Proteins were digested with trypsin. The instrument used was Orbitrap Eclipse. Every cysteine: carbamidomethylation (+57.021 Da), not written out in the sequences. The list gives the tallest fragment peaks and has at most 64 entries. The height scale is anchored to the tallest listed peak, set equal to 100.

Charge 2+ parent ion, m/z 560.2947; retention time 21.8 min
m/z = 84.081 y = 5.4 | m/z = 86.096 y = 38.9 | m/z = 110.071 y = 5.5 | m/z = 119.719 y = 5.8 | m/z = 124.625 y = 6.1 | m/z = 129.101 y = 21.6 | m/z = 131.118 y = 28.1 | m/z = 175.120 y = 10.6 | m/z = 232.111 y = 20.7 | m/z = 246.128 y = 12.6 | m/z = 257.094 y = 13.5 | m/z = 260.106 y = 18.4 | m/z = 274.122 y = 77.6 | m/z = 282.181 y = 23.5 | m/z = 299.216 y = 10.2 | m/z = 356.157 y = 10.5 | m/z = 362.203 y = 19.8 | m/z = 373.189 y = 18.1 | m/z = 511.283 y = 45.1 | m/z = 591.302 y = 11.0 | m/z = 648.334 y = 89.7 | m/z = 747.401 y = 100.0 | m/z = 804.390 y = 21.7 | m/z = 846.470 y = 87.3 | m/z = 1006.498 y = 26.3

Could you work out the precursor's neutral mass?
Result 1118.575 Da; calc: (m/z − 1.00728) × 2.

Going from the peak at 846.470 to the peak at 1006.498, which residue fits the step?
For a gap of 160.028, the match is cysteine (C) with carbamidomethylation, with residue mass 160.031.

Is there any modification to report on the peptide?
No reportable modification.

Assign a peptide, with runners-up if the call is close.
{"ICVVGTQSAGK": 0.99}

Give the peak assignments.
84.081 K-17 immonium
86.096 L/I immonium
129.101 y1-18
232.111 int(CV-28)
246.128 a2
260.106 int(CV)
274.122 b2
362.203 y4
373.189 b3
648.334 y7
747.401 y8
846.470 y9
1006.498 y10

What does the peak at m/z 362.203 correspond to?
m/z: 362.203 | Ion: y4 | Description: the last 4 residues (SAGK), charge 1+